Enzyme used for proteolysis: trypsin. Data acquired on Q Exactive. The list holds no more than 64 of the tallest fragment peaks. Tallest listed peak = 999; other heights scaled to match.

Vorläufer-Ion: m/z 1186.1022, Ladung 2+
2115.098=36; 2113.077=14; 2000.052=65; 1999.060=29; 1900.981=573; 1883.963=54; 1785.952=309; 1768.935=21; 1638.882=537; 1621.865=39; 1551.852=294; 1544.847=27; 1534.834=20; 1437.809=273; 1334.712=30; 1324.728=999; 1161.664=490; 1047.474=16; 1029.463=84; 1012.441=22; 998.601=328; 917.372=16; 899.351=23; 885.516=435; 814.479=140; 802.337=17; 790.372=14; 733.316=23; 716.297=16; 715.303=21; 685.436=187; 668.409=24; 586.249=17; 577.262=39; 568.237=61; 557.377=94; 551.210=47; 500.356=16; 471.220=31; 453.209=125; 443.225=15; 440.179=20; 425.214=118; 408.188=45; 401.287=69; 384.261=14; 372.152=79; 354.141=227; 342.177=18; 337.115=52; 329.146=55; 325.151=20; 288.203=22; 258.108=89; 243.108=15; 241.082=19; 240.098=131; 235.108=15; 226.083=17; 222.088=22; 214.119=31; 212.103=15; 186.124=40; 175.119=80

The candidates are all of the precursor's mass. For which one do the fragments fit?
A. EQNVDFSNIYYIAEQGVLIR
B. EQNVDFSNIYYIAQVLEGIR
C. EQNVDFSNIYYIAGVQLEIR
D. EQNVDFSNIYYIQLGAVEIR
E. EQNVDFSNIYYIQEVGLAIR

A = EQNVDFSNIYYIAEQGVLIR.

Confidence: 0.99
Labelled peaks:
175.12	y1
186.12	internal-NV-CO
214.12	internal-NV
235.11	internal-FS
240.10	b2-H2O
241.08	b2-NH3
243.11	internal-QN
258.11	b2
288.20	y2
329.15	internal-NVD
342.18	internal-QNV
354.14	b3-H2O
372.15	b3
384.26	y3-NH3
401.29	y3
443.23	a4
453.21	b4-H2O
471.22	b4
500.36	y4
557.38	y5
568.24	b5-H2O
586.25	b5
668.41	y6-NH3
685.44	y6
715.30	b6-H2O
733.32	b6
802.34	b7-H2O
814.48	y7
885.52	y8
917.37	b8-NH3
998.60	y9
1029.46	b9-H2O
1047.47	b9
1161.66	y10
1324.73	y11
1437.81	y12
1534.83	y13-NH3
1551.85	y13
1621.87	y14-NH3
1638.88	y14
1768.94	y15-NH3
1785.95	y15
1883.96	y16-NH3
1900.98	y16
2000.05	y17